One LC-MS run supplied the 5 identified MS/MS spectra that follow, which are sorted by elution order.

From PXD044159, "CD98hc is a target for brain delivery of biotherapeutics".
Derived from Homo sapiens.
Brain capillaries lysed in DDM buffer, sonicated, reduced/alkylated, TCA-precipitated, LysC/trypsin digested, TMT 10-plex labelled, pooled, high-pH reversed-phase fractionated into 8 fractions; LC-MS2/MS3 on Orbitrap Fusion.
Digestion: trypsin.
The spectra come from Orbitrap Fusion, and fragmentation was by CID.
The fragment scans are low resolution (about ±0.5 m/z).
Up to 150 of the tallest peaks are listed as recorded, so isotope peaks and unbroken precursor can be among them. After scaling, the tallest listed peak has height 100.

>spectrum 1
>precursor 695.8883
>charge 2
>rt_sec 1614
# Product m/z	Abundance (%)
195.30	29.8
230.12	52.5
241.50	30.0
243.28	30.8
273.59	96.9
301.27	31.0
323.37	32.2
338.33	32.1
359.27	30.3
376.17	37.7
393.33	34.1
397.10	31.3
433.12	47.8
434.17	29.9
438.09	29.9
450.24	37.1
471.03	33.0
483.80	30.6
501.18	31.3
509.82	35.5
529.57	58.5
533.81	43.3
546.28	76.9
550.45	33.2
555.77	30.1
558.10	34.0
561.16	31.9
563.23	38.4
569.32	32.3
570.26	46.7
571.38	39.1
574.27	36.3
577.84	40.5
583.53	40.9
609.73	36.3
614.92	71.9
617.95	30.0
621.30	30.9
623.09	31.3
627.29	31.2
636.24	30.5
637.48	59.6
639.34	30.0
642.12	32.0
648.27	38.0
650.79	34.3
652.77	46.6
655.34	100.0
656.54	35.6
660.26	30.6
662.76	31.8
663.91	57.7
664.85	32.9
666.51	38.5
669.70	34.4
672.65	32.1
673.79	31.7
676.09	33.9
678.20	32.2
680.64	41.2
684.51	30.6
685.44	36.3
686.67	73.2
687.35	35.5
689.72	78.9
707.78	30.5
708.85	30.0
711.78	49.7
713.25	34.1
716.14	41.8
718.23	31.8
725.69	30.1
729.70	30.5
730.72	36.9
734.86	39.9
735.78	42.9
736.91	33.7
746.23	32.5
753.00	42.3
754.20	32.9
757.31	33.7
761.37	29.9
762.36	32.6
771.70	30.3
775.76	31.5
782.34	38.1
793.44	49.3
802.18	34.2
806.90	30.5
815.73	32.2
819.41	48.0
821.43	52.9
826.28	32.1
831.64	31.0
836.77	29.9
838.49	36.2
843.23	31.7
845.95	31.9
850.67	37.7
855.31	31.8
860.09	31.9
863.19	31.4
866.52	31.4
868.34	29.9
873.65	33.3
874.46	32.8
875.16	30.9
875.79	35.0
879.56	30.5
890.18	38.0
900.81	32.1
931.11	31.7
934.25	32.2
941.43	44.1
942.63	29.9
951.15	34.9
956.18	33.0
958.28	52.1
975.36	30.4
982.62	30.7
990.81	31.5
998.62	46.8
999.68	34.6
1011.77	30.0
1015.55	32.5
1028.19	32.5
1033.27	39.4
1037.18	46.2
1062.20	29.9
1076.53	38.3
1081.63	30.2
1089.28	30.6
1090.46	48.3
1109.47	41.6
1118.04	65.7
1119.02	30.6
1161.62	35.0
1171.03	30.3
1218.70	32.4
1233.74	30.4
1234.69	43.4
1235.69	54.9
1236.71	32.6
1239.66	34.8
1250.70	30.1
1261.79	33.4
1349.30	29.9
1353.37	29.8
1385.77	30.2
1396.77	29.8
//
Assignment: (tmt)-YGIEEHGK(tmt) (prob. 90%)
Formula: C57[13C]8H101N13[15N]2O18
From protein: Gap junction alpha-1 protein (GJA1, P17302)
Peak identities:
376.17: y(1)
433.12: y(2)
570.26: y(3)
941.43: y(6)
998.62: y(7)
450.24: b(2)
563.23: b(3)
821.43: b(5)
1015.55: b(7)
686.67: precursor-H2O++
999.68: y(7) isotope

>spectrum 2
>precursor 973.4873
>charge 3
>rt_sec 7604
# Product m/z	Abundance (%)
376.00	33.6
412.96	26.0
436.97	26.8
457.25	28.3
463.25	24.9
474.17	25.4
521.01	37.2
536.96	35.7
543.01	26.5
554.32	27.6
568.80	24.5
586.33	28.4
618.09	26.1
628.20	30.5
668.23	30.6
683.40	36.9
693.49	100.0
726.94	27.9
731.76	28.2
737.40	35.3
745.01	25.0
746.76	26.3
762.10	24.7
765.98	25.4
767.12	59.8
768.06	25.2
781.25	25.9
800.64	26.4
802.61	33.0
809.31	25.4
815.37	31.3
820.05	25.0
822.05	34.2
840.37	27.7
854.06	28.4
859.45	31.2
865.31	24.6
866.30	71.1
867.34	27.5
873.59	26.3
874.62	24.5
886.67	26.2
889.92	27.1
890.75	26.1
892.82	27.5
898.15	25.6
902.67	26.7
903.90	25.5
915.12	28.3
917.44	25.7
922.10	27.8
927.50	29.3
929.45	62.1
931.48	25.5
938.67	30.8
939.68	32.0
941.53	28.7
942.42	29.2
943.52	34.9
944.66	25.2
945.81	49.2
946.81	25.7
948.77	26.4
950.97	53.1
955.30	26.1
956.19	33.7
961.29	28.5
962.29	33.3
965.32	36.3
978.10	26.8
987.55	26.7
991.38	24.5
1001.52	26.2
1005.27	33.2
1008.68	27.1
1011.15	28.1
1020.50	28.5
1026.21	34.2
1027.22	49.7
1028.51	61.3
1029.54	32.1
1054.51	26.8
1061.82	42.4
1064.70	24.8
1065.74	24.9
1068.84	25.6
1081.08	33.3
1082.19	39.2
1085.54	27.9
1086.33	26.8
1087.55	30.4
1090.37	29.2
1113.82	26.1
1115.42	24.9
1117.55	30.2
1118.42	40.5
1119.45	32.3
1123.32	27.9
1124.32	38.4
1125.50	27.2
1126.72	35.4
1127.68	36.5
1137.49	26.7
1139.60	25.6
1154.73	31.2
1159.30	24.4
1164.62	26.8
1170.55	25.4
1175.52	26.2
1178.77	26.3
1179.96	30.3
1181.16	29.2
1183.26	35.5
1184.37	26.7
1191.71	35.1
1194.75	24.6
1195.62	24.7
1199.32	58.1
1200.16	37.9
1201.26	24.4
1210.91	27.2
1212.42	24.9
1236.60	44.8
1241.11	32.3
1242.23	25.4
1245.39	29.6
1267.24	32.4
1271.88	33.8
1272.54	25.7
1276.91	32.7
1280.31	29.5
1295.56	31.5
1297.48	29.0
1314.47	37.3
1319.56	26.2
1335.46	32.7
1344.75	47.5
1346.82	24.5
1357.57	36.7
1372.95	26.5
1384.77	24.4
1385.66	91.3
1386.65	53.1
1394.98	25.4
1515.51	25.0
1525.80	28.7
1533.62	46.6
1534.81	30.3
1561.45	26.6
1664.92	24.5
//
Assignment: (tmt)-C(cam)PVMLVVGDNAPAEDGVVEC(cam)NSK(tmt) (prob. 99%)
Formula: C117[13C]8H206N30[15N]2O41S3
From protein: Protein NDRG4 (NDRG4, Q9ULP0)
Peak identities:
376.00: y(1)
463.25: y(2)
737.40: y(4)
866.30: y(5)
965.32: y(6)
1236.60: y(9)
1533.62: y(12)
767.12: y(12)++
802.61: y(13)++
917.44: y(15)++
945.81: y(16)++
586.33: b(3)
929.45: b(6)
1028.51: b(7)
1085.54: b(8)
1314.47: b(10)
1385.66: b(11)
693.49: b(11)++
1027.22: b(18)++
1271.88: b(22)++
867.34: y(5) isotope
1029.54: b(7) isotope
1386.65: b(11) isotope
1534.81: y(12) isotope

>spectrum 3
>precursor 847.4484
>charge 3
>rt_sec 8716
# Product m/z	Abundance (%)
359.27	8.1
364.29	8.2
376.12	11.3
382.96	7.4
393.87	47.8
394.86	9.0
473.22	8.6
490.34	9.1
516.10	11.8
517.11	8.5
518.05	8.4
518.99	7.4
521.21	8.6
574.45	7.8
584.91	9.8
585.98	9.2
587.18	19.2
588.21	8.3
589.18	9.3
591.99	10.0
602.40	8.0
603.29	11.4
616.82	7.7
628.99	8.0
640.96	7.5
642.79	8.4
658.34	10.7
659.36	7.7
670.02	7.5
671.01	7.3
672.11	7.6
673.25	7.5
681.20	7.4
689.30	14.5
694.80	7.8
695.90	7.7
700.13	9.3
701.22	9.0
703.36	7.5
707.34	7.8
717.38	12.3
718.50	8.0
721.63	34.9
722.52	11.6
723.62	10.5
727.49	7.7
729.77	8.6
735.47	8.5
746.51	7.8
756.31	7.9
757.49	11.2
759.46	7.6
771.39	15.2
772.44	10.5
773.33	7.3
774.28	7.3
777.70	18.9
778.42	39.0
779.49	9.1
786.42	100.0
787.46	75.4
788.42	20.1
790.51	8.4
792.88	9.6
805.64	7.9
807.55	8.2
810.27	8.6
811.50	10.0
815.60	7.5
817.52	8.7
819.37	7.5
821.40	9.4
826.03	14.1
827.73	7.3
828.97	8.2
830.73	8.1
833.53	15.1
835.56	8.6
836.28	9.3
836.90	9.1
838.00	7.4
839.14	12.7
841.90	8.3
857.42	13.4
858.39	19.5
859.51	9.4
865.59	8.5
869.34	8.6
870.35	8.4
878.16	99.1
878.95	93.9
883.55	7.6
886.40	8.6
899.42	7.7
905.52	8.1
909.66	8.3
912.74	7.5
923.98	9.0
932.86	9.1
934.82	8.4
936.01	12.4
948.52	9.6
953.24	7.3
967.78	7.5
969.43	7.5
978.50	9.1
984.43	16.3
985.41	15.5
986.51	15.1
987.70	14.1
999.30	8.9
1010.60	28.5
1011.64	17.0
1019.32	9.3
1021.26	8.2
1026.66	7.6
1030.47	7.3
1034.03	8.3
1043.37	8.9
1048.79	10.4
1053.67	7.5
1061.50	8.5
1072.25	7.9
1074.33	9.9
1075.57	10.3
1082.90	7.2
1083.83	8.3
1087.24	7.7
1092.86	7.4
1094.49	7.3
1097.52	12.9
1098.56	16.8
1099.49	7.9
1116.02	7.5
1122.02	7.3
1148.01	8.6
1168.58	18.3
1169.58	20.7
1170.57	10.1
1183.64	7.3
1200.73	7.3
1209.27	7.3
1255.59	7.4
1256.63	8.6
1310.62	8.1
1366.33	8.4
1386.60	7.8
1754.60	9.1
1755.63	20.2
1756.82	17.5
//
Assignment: (tmt)-EGWDPAVLASEGLEAPPSEK(tmt) (prob. 98%)
Formula: C108[13C]8H180N24[15N]2O37
From protein: Nestin (NES, P48681)
Peak identities:
376.12: y(1)
786.42: y(5)
393.87: y(5)++
857.42: y(6)
986.51: y(7)
717.38: b(4)
984.43: b(7)
1097.52: b(8)
1168.58: b(9)
1255.59: b(10)
721.63: b(12)++
878.16: b(15)++
969.43: y(7)-NH3
819.37: y(14)-H2O++
833.53: b(14)-H2O++
689.30: y(4) or a(4)

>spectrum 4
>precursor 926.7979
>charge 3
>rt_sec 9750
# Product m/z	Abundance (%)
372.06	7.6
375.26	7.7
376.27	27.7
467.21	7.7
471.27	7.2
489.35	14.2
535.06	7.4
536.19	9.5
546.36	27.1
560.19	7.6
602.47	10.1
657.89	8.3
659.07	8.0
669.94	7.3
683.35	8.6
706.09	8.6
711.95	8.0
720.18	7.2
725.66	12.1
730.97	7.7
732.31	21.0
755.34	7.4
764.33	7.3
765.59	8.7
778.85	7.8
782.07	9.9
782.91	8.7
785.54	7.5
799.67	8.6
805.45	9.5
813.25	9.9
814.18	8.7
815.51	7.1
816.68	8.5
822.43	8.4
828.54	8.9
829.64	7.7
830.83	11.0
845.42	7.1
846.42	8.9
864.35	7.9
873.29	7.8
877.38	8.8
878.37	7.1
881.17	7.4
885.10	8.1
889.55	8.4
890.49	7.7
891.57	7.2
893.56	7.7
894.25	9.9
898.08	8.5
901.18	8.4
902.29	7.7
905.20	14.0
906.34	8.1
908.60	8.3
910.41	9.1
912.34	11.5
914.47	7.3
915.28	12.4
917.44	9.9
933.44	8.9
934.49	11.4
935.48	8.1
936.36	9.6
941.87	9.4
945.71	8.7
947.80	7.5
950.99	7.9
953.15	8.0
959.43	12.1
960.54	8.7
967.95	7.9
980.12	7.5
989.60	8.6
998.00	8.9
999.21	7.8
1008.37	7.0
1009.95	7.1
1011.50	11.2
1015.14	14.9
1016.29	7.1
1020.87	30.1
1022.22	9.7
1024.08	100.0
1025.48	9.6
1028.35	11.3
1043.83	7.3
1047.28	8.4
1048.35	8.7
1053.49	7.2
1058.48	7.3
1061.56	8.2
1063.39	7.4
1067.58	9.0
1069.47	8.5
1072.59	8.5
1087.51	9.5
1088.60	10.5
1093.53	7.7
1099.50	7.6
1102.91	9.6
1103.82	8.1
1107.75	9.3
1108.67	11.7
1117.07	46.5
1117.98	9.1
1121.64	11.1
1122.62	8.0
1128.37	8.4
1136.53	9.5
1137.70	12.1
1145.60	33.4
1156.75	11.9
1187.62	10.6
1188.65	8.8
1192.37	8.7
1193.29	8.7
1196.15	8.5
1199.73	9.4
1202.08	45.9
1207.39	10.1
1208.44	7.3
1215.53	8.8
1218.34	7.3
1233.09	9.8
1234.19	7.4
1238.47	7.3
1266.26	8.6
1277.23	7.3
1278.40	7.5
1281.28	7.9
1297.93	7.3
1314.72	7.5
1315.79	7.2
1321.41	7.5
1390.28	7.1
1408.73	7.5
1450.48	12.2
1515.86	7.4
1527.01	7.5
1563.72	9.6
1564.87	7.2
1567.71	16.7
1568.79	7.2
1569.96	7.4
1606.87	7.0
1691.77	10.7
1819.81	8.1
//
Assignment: (tmt)-AAGMNMEEEEELQQNLWGLK(tmt) (prob. 90%)
Formula: C114[13C]8H194N28[15N]2O39S2
From protein: Translation initiation factor eIF2B subunit epsilon (EIF2B5, Q13144)
Peak identities:
376.27: y(1)
489.35: y(2)
546.36: y(3)
732.31: y(4)
845.42: y(5)
959.43: y(6)
1087.51: y(7)
1215.53: y(8)
560.19: b(4)
805.45: b(6)
934.49: b(7)
1063.39: b(8)
1192.37: b(9)
1321.41: b(10)
1450.48: b(11)
1563.72: b(12)
1691.77: b(13)
846.42: b(13)++
1819.81: b(14)
910.41: b(14)++
1024.08: b(16)++
1117.07: b(17)++
1145.60: b(18)++
1202.08: b(19)++
828.54: y(5)-NH3
917.44: b(7)-NH3
1015.14: b(16)-H2O++
935.48: b(7) isotope
960.54: y(6) isotope
1564.87: b(12) isotope

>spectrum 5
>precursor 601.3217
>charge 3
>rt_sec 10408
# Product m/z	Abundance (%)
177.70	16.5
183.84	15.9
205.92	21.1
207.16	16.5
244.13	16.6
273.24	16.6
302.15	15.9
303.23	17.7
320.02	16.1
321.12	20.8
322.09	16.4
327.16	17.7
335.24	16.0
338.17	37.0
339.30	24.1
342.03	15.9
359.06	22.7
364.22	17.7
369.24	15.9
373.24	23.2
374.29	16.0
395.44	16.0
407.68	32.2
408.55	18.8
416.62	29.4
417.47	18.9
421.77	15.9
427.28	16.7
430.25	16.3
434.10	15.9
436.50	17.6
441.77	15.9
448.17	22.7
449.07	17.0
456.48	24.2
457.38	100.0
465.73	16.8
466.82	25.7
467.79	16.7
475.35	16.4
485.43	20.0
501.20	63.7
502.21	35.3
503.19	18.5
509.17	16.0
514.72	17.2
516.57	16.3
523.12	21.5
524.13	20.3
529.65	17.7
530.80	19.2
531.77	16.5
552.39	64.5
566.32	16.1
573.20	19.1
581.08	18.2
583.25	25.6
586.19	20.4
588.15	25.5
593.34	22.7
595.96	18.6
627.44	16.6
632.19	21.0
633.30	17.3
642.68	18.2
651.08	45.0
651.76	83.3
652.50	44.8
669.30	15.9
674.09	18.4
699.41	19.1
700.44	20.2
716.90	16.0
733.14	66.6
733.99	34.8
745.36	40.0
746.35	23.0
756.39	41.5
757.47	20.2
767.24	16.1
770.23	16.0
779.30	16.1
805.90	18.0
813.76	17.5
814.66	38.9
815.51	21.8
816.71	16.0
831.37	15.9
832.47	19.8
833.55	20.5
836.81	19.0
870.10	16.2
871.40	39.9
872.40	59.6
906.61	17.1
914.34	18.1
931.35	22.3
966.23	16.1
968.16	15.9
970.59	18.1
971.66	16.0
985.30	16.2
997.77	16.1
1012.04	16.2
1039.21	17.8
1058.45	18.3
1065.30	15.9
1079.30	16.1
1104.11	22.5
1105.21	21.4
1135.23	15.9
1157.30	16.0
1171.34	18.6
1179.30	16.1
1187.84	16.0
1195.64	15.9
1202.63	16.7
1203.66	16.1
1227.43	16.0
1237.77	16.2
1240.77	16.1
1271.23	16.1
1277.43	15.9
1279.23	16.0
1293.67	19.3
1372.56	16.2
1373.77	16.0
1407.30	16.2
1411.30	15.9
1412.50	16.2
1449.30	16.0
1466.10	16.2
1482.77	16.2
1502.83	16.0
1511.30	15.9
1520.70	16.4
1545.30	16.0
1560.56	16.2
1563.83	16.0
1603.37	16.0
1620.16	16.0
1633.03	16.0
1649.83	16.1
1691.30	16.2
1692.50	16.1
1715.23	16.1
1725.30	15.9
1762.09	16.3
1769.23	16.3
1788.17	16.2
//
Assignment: (tmt)-DSVTISVDGVVYYR (prob. 99%)
Formula: C78[13C]4H129N18[15N]O26
From protein: Stomatin (STOM, P27105)
Peak identities:
338.17: y(2)
501.20: y(3)
699.41: y(5)
756.39: y(6)
871.40: y(7)
745.36: b(5)
832.47: b(6)
552.39: b(9)++
1202.63: b(10)
651.76: b(11)++
733.14: b(12)++
814.66: b(13)++
321.12: y(2)-NH3
583.25: y(4)-NH3
457.38: b(7)-H2O++
746.35: b(5) isotope
757.47: y(6) isotope